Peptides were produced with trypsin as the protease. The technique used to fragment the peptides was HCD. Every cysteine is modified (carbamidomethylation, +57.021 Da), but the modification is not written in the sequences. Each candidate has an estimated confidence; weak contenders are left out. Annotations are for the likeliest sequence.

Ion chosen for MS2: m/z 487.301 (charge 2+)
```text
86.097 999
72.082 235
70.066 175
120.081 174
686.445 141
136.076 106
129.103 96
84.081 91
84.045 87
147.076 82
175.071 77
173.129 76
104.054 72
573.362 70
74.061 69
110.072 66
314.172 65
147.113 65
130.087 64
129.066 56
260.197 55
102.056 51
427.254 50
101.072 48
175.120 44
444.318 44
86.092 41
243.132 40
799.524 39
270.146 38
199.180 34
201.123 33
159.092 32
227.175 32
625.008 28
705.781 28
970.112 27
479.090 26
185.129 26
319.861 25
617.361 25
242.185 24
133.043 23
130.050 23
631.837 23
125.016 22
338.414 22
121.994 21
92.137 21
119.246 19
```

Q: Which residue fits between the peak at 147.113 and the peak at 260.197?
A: Observed 113.084, residue mass 113.084, matched to leucine or isoleucine (L/I).

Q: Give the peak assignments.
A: 147.113 y1, 260.197 y2, 444.318 y4, 573.362 y5, 686.445 y6, 799.524 y7, 175.071 b2, 129.103 y1-H2O, 130.087 y1-NH3, 242.185 y2-H2O, 270.146 b3-H2O, 147.076 a2, 173.129 int SI-CO, 185.129 int AL, 199.180 int IL-CO, 201.123 int SI, 227.175 int IL, 243.132 int LE, 314.172 int LEA, 427.254 int ILEA, 84.045 immonium E-H2O, 84.081 immonium K-NH3, 86.097 immonium L/I, 102.056 immonium E

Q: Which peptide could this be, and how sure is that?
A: SSILEALLK
Estimated confidence: very high

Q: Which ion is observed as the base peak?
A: mz=86.097; ion=immonium L/I; description=the immonium ion of leucine or isoleucine

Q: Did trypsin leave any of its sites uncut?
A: No.

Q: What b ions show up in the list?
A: b2.